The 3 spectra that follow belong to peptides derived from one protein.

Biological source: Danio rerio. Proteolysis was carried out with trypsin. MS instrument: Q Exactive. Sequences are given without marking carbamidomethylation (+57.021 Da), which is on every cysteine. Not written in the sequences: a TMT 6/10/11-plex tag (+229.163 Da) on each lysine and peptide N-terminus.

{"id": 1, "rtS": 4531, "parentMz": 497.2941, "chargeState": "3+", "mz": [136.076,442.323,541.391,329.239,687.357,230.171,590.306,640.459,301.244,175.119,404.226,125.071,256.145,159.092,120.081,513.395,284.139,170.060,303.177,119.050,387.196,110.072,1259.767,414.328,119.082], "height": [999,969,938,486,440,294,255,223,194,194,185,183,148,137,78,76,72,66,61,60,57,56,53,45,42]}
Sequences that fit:
  VLVVYPWTQR (99%)
Peak labels: 136.076 [imm. Y], 442.323 [b2], 541.391 [b3], 329.239 [b1], 687.357 [y5], 230.171 [whole tag], 590.306 [y4], 640.459 [b4], 301.244 [a1], 175.119 [y1], 404.226 [y3], 256.145 [internal PW-CO], 159.092 [imm. W], 513.395 [a3], 284.139 [internal PW], 303.177 [y2], 387.196 [y3-NH3], 414.328 [a2]

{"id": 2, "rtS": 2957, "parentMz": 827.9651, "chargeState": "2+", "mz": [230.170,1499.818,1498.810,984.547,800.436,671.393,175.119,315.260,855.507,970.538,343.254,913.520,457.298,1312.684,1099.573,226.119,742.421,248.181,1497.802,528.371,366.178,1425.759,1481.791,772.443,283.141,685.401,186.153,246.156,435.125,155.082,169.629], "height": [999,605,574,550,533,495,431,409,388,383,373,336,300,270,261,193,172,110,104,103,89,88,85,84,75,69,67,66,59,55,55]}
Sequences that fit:
  INVDEIGPQTLAR (99%)
Peak labels: 230.170 [whole tag], 984.547 [y9], 800.436 [b5], 671.393 [b4], 175.119 [y1], 315.260 [a1], 855.507 [y8], 970.538 [b7], 343.254 [b1], 913.520 [b6], 457.298 [b2], 1312.684 [y12], 1099.573 [y10], 226.119 [internal PQ], 742.421 [y7], 528.371 [a3], 772.443 [a5], 283.141 [internal GPQ], 685.401 [y6], 246.156 [y2], 155.082 [internal GP]

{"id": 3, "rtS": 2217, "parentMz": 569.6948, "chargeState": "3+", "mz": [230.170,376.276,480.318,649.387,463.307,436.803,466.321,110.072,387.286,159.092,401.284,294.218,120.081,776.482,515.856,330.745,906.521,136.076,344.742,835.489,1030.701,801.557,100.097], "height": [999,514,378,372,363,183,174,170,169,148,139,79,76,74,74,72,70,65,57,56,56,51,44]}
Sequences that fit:
  KTIASVWSK (99%)
Peak labels: 230.170 [whole tag], 376.276 [y1], 480.318 [b5++], 649.387 [y3], 463.307 [y2], 436.803 [b4++], 159.092 [imm. W], 401.284 [b3++], 294.218 [b1++], 906.521 [y6], 344.742 [b2++], 835.489 [y5], 801.557 [b3]

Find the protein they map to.
Hemoglobin, beta adult 2 (hbba2, Q6ZM12).

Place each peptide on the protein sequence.
KTIASVWSK (10-18), INVDEIGPQTLAR (19-31), VLVVYPWTQR (32-41).

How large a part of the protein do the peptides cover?
32 of 147 residues (22%).